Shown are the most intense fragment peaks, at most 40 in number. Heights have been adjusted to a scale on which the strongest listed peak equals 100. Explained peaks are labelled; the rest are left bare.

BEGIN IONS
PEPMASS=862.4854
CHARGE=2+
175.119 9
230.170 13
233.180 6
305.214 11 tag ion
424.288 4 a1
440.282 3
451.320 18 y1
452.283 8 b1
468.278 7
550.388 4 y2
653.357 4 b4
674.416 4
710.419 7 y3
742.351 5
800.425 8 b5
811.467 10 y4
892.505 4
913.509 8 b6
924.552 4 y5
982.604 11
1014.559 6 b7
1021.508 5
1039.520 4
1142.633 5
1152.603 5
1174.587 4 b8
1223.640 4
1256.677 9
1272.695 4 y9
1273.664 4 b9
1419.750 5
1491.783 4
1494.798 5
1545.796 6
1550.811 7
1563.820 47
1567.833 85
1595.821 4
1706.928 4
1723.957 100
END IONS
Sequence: (tmtpro)-FGGSFLTC(cam)VK(tmtpro)
Confidence: confident, 99%
Formula: C67[13C]14H128N14[15N]4O20S; Monoisotopic mass: 1722.9624 Da; Precursor error: -3.6 ppm; Share of listed intensity explained: 22%; Cleavages seen: 7 of 9; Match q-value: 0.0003; Species: Python bivittatus; Stretches of unproven order: G2-S4

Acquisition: Sample source (organism): Python bivittatus. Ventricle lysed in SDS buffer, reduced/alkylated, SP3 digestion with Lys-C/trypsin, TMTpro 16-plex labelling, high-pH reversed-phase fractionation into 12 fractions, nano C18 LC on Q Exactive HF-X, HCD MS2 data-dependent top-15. Experimental condition: material: heart ventricle tissue; mixed: pooled feeding timepoints (TMT multiplex). The protein sample was treated with trypsin for digestion. Tandem mass spectra were obtained on Q Exactive HF-X. Fragment m/z values are singly charged equivalents where a charge could be assigned, and as recorded otherwise.